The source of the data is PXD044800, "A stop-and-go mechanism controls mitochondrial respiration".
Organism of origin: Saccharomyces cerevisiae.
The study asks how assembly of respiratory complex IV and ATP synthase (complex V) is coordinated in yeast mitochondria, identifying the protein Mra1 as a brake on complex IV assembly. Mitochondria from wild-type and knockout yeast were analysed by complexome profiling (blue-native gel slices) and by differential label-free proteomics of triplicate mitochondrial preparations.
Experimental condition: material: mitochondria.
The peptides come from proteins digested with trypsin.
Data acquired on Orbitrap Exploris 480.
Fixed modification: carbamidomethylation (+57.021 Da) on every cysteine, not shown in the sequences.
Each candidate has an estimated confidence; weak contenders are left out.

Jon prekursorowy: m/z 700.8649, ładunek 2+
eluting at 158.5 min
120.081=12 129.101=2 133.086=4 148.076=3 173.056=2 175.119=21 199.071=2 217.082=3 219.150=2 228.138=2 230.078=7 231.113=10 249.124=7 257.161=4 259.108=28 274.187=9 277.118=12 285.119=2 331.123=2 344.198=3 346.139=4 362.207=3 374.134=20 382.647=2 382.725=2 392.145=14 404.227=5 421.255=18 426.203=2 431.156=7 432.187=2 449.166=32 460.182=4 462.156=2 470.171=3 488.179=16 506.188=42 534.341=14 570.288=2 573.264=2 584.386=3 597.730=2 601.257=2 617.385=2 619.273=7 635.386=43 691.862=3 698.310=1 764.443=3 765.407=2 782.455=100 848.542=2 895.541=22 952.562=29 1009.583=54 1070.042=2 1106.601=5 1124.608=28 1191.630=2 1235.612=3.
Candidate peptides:
1. (+27.99)-FTDGGLFTLFVR - fair, 80%
2. FT(+27.99)DGGLFTLFVR - speculative, 5%
From protein: Cytochrome b-c1 complex subunit 2, mitochondrial (QCR2, P07257) | Taxon: Saccharomyces cerevisiae | Measured neutral mass: 1399.715 Da
Annotation (best match): y6+ 782.455, y9+ 1009.583, y5+ 635.386, b5+ 506.188, b4+ 449.166, y8+ 952.562, b2-H2O+ 259.108, y10+ 1124.608, y7+ 895.541, y1+ 175.119, b3-H2O+ 374.134, y3+ 421.255, b5-H2O+ 488.179, b3+ 392.145, y4+ 534.341, b2+ 277.118, imm F 120.081, y2+ 274.187, b4-H2O+ 431.156, int DGG 230.078, a2+ 249.124, b6+ 619.273, y10-H2O+ 1106.601, y3-NH3+ 404.227, y2-NH3+ 257.161, int TD 217.082, y6-H2O+ 764.443, p-H2O++ 691.862, int LFT-H2O 344.198, a1+ 148.076, int LFT 362.207, b6-H2O+ 601.257, y6-H2O++ 382.725, int TD-H2O 199.071, int TDGG 331.123, int DG 173.056